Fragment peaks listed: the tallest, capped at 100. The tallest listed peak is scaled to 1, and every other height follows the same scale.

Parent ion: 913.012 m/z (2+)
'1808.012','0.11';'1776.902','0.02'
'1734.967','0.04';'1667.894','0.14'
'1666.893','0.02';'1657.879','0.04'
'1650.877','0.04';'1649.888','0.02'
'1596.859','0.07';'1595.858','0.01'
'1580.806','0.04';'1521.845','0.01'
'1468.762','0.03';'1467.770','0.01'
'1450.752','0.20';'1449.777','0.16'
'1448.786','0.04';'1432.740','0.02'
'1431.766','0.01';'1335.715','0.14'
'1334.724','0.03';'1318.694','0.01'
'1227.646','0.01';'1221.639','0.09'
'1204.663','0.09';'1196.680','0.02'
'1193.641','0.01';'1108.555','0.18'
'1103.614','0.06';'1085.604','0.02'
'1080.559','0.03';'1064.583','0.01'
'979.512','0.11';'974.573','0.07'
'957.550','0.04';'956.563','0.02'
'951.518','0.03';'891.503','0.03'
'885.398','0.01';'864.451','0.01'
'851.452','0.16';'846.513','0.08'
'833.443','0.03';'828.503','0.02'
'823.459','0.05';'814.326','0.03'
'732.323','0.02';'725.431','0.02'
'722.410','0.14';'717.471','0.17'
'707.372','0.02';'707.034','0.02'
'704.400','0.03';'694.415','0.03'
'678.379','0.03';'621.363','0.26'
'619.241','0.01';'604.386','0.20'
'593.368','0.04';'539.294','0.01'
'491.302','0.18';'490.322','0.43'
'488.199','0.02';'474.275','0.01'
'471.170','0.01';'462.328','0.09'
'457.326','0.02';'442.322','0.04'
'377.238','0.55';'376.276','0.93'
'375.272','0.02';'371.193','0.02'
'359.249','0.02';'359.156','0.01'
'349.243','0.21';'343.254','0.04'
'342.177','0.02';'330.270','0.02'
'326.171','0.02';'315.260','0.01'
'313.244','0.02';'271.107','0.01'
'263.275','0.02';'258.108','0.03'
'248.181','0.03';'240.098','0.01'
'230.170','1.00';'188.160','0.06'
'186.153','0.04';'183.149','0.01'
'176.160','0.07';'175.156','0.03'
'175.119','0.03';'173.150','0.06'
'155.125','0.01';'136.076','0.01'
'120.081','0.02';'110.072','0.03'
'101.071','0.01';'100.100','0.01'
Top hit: (tmt)-FLMTEQELLDK(tmt) (0.99)
Formula: C77[13C]8H139N15[15N]2O24S; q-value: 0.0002; Residues whose order the peaks leave open: none
Assignments:
ion	m/z
immonium Q	101.071
immonium F	120.081
cleaved tag	230.170
internal-EQ-H2O	240.098
internal-EQ	258.108
a1	349.243
internal-TEQ	359.156
y1-NH3	359.249
internal-QEL	371.193
y1	376.276
b1	377.238
a2	462.328
y2-NH3	474.275
internal-TEQE	488.199
b2	490.322
y2	491.302
a3	593.368
y3	604.386
b3	621.363
a4	694.415
b4-H2O	704.400
y4	717.471
b4	722.410
a5	823.459
y5-H2O	828.503
b5-H2O	833.443
y5	846.513
b5	851.452
a6	951.518
y6-H2O	956.563
y6-NH3	957.550
y6	974.573
b6	979.512
a7	1080.559
y7-H2O	1085.604
y7	1103.614
b7	1108.555
a8	1193.641
y8	1204.663
b8	1221.639
b9	1334.724
y10	1448.786

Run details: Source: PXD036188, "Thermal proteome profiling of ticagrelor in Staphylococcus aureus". Derived from Staphylococcus aureus. Conditions of this sample: tmt mix: ticagrelor doses and temperatures (2D thermal proteome profiling). Enzyme used for proteolysis: trypsin. MS instrument: Q Exactive.